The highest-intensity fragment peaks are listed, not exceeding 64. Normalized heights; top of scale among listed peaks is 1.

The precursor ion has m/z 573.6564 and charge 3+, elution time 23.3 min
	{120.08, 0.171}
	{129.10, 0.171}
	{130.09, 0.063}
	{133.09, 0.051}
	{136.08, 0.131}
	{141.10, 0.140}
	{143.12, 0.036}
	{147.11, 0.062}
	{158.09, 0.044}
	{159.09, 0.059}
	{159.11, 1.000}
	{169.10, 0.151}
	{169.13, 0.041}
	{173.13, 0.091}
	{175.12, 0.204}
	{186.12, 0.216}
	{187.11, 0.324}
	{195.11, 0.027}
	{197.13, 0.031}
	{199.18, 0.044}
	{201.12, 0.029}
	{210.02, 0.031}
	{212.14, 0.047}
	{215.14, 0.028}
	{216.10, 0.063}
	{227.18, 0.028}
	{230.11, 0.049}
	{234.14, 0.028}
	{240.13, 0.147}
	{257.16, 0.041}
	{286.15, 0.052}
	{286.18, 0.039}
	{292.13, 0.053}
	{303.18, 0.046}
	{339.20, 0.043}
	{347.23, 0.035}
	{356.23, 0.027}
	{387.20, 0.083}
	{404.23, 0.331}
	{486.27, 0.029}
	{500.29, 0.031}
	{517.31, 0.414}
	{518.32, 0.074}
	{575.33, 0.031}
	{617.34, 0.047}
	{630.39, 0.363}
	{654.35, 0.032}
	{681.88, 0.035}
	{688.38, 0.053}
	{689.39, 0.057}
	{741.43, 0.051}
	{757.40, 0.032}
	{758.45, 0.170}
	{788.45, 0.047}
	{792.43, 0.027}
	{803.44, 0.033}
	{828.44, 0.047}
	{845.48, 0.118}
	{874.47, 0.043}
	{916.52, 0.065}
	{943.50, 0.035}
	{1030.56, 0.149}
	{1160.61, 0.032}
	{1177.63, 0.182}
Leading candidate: SVVAK[Carbamidomethyl]FNASQLITQR
Confidence in the match: highly likely, 90%
Modifications: carbamidomethylation on K5
Monoisotopic mass: 1717.9475 Da
Precursor error: -0.1 ppm
Intensity explained: 70%
Backbone bonds with an ion: 13 of 14
Taxon: Homo sapiens
Interpreted peaks:
imm. F 120.08
y1-NH3 158.09
a2 159.11
b2-H2O 169.10
y1 175.12
b2 187.11
int(IT-H2O) 197.13
int(LI-CO) 199.18
int(IT) 215.14
int(SQ) 216.10
int(LI) 227.18
int(TQ) 230.11
int(AK[Carbamidomethyl]) 257.16
y2-NH3 286.15
b3 286.18
y2 303.18
b4-H2O 339.20
int(VAK[Carbamidomethyl]) 356.23
y3-NH3 387.20
y3 404.23
y4-NH3 500.29
y4 517.31
y5 630.39
y11 2+ 681.88
y6-NH3 741.43
y6 758.45
b7 803.44
y7 845.48
b8 874.47
y8 916.52
b9-H2O 943.50
y9 1030.56
y10-NH3 1160.61
y10 1177.63

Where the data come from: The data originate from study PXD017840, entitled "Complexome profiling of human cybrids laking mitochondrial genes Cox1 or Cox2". Derived from Homo sapiens. Sample details: run type: fraction series; strain: 143B osteosarcoma-derived cybrid; genotype: lacking mitochondrial MT-CO1 (Cox1); extract: blue-native gel slice, in-gel tryptic digest; fraction: 37. Protease used: trypsin. For these measurements the instrument was Q Exactive and fragmentation was done by HCD.